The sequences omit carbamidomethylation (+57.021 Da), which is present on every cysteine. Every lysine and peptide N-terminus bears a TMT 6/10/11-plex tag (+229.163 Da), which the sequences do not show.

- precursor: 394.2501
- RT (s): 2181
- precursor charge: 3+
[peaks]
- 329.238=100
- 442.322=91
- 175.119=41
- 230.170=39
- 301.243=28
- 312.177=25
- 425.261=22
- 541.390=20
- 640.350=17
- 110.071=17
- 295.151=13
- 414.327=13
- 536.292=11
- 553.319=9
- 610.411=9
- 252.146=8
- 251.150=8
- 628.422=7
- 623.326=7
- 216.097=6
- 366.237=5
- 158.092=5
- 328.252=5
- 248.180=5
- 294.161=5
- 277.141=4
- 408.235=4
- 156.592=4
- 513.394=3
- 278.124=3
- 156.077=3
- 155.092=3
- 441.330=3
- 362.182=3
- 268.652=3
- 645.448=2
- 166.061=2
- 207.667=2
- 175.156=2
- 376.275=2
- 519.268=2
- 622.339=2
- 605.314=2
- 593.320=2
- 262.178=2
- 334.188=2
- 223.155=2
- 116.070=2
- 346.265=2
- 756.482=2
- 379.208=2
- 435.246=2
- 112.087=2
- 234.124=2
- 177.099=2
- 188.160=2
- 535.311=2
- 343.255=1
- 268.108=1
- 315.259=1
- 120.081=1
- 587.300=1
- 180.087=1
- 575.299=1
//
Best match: IVVSGAHLR
Reliability: medium
Runners-up: IVVSGALHR, very low
These differ by one swap of neighbours.
Annotated peaks (first sequence):
m/z 110.07: imm. H
m/z 112.09: imm. R-17
m/z 158.09: y_1-17
m/z 175.12: y_1
m/z 216.10: int. SGA
m/z 223.16: int. HL-28
m/z 230.17: tag ion
m/z 251.15: int. HL
m/z 268.65: y_5-17^2
m/z 315.26: a_1
m/z 343.26: b_1
m/z 379.21: int. GAHL
m/z 408.24: y_3-17
m/z 414.33: a_2
m/z 425.26: y_3
m/z 442.32: b_2
m/z 513.39: a_3
m/z 536.29: y_5-17
m/z 541.39: b_3
m/z 553.32: y_5
m/z 610.41: b_4-18
m/z 622.34: y_6-18
m/z 623.33: y_6-17
m/z 628.42: b_4
m/z 640.35: y_6
m/z 756.48: b_6

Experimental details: Organisms in this study: Homo sapiens and Mus musculus. Sample details: method: TMT isobaric labelling, high pH reversed-phase fractionation, nanoLC-MS/MS DDA; fraction: fraction 3. enzyme=trypsin. The fragments were produced by HCD.